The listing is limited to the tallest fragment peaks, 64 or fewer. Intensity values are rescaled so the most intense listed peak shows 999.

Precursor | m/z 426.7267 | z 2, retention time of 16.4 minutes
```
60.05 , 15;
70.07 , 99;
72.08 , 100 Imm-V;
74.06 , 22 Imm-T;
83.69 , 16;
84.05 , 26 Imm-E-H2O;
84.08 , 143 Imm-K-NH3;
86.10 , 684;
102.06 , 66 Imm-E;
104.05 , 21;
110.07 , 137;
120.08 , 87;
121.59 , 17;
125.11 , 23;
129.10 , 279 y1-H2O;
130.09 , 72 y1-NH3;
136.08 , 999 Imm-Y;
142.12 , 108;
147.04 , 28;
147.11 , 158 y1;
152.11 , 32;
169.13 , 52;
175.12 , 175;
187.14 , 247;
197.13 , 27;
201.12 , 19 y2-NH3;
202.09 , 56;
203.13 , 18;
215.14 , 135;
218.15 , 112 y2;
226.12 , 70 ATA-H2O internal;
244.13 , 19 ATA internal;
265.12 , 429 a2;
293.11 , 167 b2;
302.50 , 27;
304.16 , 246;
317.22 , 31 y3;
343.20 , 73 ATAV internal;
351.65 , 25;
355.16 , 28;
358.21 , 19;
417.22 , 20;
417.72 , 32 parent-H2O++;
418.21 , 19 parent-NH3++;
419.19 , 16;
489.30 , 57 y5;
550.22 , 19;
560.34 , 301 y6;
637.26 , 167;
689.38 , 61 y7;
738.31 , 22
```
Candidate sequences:
- YEATAVAK	firm
Monoisotopic mass: 851.4389 Da | Mass error: -0.0 ppm | Intensity explained: 56% | Backbone bonds with an ion: 6 of 7 | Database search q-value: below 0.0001 | Source protein: Nuclear migration protein nudC (100114153, A0A7M7IMM4) | Residues: 60-67 | Organism: Nasonia vitripennis

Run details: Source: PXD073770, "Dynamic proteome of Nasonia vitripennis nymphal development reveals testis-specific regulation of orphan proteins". The biological source of the sample is Nasonia vitripennis. For digestion, trypsin was used. Instrument = Q Exactive HF.